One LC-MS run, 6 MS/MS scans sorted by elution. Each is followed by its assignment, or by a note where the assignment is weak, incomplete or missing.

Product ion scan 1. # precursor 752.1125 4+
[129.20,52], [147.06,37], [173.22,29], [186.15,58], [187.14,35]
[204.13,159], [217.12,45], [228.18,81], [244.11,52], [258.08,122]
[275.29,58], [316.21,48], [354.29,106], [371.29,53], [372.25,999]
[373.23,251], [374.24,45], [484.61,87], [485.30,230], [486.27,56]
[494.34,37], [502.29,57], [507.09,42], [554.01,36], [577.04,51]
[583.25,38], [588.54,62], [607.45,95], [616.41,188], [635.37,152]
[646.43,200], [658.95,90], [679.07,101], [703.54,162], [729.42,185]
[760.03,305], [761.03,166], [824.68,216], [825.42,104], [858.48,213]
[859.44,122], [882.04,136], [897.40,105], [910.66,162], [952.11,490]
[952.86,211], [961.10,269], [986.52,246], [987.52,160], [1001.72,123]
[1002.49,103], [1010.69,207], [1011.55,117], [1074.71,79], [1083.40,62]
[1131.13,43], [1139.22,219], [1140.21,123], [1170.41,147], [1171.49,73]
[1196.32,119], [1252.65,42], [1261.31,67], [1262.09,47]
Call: GRGGPPGQFHDNAN(deam)GGQNGTVQEIMIPAGK, 0.60; alternatively GRGGPPGQFHDNANGGQN(deam)GTVQEIMIPAGK, 0.15; alternatively GRGGPPGQFHDNANGGQ(deam)NGTVQEIMIPAGK, 0.05; alternatively GRGGPPGQFHDN(deam)ANGGQNGTVQEIMIPAGK, 0.05
Localization is not certain.
Organism: Homo sapiens | Observed mass: 3004.421 Da
Fragment ions under the best match: 147.06 y1, 204.13 y2, 258.08 y3-NH3, 275.29 y3, 354.29 b8++ or y4-H2O, 372.25 y4, 373.23 y4 M+1, 485.30 y5, 486.27 y5 M+1, 607.45 b19+++, 616.41 y6, 646.43 b13++, 729.42 y7, 760.03 b23+++, 824.68 b17++, 858.48 y8, 859.44 y8 M+1, 882.04 b18++, 910.66 b19++, 952.11 b20-H2O++, 961.10 b20++, 986.52 y9, 987.52 y9 M+1, 1010.69 b21++, 1074.71 b22++, 1139.22 b23++, 1261.31 b25++

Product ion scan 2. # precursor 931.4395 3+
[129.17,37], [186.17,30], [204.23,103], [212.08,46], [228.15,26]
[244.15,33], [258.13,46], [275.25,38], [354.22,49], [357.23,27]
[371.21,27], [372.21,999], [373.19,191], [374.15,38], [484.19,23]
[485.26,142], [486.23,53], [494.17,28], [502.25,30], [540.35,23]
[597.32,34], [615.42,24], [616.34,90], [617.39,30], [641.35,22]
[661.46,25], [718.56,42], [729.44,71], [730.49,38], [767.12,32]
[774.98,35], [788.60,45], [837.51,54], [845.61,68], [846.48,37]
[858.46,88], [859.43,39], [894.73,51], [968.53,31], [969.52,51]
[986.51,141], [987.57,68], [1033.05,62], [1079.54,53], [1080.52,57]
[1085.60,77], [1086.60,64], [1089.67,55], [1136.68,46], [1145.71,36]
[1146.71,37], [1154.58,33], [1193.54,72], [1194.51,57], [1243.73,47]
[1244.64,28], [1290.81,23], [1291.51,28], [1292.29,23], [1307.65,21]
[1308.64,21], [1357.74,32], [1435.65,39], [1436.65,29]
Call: GGPPGQFHDN(deam)ANGGQNGTVQEIMIPAGK, 0.50; alternatively GGPPGQFHDNAN(deam)GGQNGTVQEIMIPAGK, 0.40
Localization is not certain.
Organism: Homo sapiens | Observed mass: 2791.297 Da
Fragment ions under the best match: 186.17 y2-H2O, 204.23 y2, 212.08 b3, 258.13 y3-NH3, 275.25 y3, 354.22 y4-H2O, 372.21 y4, 373.19 y4 M+1, 485.26 y5, 486.23 y5 M+1, 494.17 b6, 540.35 b11++, 597.32 b12++, 616.34 y6, 617.39 y6 M+1, 641.35 b7, 729.44 y7, 730.49 y7 M+1, 858.46 y8, 859.43 y8 M+1, 968.53 y9-H2O, 969.52 y9-NH3, 986.51 y9, 987.57 y9 M+1, 1079.54 b11, 1085.60 y10, 1086.60 y10 M+1, 1154.58 b23++, 1193.54 b12, 1194.51 b12 M+1, 1243.73 y12, 1244.64 y12 M+1, 1307.65 b14, 1308.64 b14 M+1, 1357.74 y13, 1435.65 b15, 1436.65 b15 M+1

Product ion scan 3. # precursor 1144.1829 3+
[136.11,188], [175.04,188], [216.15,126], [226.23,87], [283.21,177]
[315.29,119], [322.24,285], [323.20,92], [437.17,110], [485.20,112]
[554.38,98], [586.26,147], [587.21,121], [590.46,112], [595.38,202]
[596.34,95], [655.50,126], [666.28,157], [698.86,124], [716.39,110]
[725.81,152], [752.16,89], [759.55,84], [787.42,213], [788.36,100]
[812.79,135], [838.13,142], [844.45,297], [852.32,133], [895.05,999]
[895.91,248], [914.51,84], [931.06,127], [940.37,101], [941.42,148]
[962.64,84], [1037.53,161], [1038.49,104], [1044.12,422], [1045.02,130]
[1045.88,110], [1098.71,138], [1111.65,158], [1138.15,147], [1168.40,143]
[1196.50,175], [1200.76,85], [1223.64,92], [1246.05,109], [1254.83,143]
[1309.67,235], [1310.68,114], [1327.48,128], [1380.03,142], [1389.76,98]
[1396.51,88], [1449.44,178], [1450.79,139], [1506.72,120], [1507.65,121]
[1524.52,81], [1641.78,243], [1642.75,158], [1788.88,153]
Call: DRWEEAGPPSALSSSAPGQGPEADGQWASADFR as its M+1 isotope, 0.90
Calculated monoisotopic mass: 3428.5294 Da | Organism: Homo sapiens | Observed mass: 3429.527 Da (M+1 peak)
Fragment ions: 175.04 y1, 322.24 y2, 437.17 y3, 595.38 y5, 596.34 y5 M+1, 655.50 b12++, 666.28 y6, 698.86 b13++, 716.39 b5, 787.42 b6, 788.36 b6 M+1, 844.45 b7, 852.32 y7, 895.05 y17++, 941.42 b8, 962.64 b19++, 1037.53 y9, 1138.15 parent-H2O+++, 1196.50 b11 or y24++, 1223.64 y11, 1309.67 b12, 1310.68 b12 M+1, 1506.72 y14, 1507.65 y14 M+1, 1641.78 b16, 1642.75 b16 M+1, 1788.88 y17

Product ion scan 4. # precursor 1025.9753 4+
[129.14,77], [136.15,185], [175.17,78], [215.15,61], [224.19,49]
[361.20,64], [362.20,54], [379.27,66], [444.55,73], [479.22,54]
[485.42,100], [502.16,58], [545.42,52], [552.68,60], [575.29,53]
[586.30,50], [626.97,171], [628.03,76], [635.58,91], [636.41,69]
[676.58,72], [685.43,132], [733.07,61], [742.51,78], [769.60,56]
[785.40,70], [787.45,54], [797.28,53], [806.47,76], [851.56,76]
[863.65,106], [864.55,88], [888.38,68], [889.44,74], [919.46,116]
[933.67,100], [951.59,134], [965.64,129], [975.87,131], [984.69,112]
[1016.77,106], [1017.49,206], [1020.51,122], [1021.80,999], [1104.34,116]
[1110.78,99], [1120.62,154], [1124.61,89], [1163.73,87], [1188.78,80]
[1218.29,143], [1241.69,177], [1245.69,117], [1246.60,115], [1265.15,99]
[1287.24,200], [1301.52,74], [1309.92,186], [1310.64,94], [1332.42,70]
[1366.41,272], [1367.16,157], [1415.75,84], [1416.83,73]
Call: QLHAYEVEYHVLQDELQESSYSCEDSETLEKLER as its M+1 isotope, 0.90
Organism: Homo sapiens | Observed mass: 4099.872 Da (M+1 peak)
Fragment ions: 136.15 immonium Y, 175.17 y1, 224.19 b2-H2O, 361.20 b3-H2O, 379.27 b3, 545.42 y4, 685.43 b11++, 787.45 y6, 851.56 y14++, 863.65 b14++, 888.38 y7, 984.69 b16++, 1017.49 y8, 1104.34 y9 or b18-H2O++, 1120.62 y28+++, 1245.69 y21++, 1287.24 y32+++, 1309.92 y22++, 1366.41 y23++, 1415.75 y24++

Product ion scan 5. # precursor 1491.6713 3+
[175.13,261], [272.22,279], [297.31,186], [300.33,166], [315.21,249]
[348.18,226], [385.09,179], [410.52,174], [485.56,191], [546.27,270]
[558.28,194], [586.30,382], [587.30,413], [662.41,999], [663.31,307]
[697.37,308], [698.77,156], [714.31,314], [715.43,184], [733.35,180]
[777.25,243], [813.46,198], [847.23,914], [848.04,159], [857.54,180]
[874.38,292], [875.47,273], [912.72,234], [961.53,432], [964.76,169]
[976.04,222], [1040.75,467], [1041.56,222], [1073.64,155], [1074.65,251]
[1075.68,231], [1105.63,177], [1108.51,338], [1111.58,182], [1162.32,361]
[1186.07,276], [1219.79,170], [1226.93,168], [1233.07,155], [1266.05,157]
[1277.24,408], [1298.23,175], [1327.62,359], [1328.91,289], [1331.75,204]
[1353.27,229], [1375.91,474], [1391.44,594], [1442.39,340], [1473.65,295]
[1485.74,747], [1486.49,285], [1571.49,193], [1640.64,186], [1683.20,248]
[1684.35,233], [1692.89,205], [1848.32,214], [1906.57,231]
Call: FAESTEISELSHN(deam)FVMVNLEDEEEPKDEDFSPDGGYIPR, 0.35; alternatively FAESTEISELSHNFVMVN(deam)LEDEEEPKDEDFSPDGGYIPR, 0.30; alternatively FAESTEISELSHNFVMVNLEDEEEPKDEDFSPDGGYIPR as its M+1 isotope, 0.10
Observed mass: 4471.992 Da
Fragment ions under the best match: 175.13 y1, 272.22 y2, 348.18 b3, 587.30 y5-H2O, 662.41 y6, 663.31 y6 M+1, 813.46 y21+++, 847.23 b15++ or y15++, 857.54 y8-NH3, 874.38 y8, 912.72 b16++, 961.53 y9, 976.04 y17++, 1040.75 y18++, 1108.51 y10, 1162.32 y20++, 1331.75 b12, 1375.91 y36+++, 1391.44 y24++ or b24++, 1485.74 parent-H2O+++, 1640.64 y28++, 1683.20 b29++, 1692.89 y15 or b15, 1848.32 y32++, 1906.57 b33++

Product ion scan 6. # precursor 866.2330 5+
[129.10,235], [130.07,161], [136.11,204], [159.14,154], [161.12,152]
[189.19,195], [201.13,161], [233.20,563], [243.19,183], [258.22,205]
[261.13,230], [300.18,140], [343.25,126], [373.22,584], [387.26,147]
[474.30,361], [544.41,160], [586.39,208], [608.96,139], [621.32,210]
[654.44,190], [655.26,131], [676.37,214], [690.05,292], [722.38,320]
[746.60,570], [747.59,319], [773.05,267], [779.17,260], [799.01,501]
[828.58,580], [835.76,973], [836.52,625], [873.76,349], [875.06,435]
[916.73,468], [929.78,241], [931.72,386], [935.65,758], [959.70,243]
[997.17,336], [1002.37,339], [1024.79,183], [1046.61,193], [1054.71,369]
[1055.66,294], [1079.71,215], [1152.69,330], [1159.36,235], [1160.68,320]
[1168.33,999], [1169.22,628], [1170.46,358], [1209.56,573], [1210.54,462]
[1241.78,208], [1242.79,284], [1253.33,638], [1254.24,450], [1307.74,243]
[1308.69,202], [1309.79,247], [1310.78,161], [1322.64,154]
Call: STPGLRPQHLSGLEMIRDLCDGQLEGAEIGSTEITFTPEK as its M+1 isotope, 0.75; alternatively STPGLRPQHLSGLEMIR[+0.9840]DLCDGQLEGAEIGSTEITFTPEK, 0.05
Organism: Homo sapiens | Observed mass: 4326.129 Da (M+1 peak)
Fragment ions under the best match: 129.10 y1-H2O, 161.12 a2, 189.19 b2, 258.22 a3 or y2-H2O, 343.25 b4, 373.22 y3, 474.30 y4, 544.41 b10++, 621.32 y5, 722.38 y6, 835.76 y7 or b23+++, 873.76 b24+++, 916.73 b25+++, 935.65 b26+++, 1002.37 b28+++, 1152.69 y10, 1160.68 b21++, 1209.56 y11, 1210.54 y11 M+1, 1253.33 b23++, 1309.79 b24++, 1322.64 y12

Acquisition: The sample comes from Homo sapiens. Experimental condition: strain: HEK; material: cell lysate; extract: GFP-Trap immunoprecipitation, on-bead trypsin/LysC digest; time: 2 days after transfection. The enzyme used for digestion was trypsin. Setup: Orbitrap Fusion, HCD. MS2 resolution: low (0.5 m/z tolerance).